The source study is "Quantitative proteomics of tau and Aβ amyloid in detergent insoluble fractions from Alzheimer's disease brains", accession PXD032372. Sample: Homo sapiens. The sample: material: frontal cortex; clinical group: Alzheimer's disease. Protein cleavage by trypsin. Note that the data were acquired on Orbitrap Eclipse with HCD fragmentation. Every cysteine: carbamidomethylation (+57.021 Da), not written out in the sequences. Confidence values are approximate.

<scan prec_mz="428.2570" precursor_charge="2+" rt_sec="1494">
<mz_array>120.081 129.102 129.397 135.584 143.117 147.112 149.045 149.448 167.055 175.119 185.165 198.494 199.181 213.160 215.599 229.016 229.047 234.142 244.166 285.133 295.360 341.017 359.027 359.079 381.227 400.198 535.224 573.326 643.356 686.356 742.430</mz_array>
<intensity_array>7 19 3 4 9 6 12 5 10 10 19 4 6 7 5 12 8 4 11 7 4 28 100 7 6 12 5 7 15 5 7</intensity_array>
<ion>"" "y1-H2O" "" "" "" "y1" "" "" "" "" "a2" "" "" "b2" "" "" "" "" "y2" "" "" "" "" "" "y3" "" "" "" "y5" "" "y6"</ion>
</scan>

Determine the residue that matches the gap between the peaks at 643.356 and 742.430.
For a gap of 99.074, the match is valine (V), with residue mass 99.068.

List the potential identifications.
* IVVYHPK [very high]